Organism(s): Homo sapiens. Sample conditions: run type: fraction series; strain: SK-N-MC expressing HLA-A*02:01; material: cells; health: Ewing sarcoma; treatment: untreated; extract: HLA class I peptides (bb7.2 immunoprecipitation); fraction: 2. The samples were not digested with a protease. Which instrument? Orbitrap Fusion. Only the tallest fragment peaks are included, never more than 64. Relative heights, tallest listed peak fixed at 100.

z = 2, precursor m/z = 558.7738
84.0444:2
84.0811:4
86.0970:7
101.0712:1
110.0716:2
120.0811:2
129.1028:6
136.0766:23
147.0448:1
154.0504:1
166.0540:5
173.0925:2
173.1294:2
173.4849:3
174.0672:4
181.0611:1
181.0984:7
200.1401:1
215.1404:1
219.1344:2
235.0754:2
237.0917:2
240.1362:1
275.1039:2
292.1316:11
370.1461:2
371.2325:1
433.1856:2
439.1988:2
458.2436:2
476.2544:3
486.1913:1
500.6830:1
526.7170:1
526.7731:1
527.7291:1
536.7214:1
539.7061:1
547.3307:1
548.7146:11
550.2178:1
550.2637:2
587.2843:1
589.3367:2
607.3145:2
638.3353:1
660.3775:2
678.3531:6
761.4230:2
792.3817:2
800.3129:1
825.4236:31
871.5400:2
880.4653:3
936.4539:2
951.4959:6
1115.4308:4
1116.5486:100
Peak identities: y1 166.0540, y2 237.0917, y5 607.3145, y6 678.3531, y7 825.4236, b2 292.1316, b3 439.1988, b5 638.3353, b7 880.4653, b8 951.4959, b8++ 476.2544, y2-CH4SO 173.0925, y7-CH4SO 761.4230, y8-NH3 936.4539, b2-NH3 275.1039, prec-NH3++ 550.2637, prec 1116.5486, int(KEI) 371.2325, immonium E-H2O 84.0444, immonium K-NH3 84.0811, immonium L/I 86.0970, immonium Q 101.0712, immonium F 120.0811, immonium Y 136.0766
Likeliest peptide: YQFAKEIAM(ox)
Confidence: confident
Modified residues: oxidation on M9 | Molecular formula: C51H77N11O15S | Calculated monoisotopic mass: 1115.5321 Da | Mass error: +0.8 ppm | Matched intensity: 75% | Bond coverage: 6 of 8 | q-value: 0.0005 | Protein match: Zinc finger FYVE domain-containing protein 16 (ZFYVE16, Q7Z3T8) | Organism: Homo sapiens